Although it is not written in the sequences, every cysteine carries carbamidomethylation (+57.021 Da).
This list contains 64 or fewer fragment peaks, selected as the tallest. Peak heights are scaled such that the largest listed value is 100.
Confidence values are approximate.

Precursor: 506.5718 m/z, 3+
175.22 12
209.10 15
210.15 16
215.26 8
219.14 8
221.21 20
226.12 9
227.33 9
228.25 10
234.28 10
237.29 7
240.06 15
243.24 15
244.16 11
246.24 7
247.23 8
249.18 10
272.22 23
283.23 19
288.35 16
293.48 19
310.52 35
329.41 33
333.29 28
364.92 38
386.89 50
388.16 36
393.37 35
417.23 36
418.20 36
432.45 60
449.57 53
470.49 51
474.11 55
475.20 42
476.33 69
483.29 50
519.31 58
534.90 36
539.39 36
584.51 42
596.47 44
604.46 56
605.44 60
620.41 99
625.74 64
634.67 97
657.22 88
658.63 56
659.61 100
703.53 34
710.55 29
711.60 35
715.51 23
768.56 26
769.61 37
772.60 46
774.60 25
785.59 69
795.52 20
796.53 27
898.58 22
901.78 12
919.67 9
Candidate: no reliable match
Observed mass: 1516.694 Da

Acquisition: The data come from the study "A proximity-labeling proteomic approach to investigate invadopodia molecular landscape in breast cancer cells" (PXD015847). Material from Homo sapiens was analysed. Sample conditions: strain: MDA-MB-231; material: cells; extract: avidin pulldown of biotinylated proteins. For digestion, trypsin was used. Instrument = LTQ Orbitrap Velos. Fragments were measured at unit resolution, so match them within 0.5 m/z.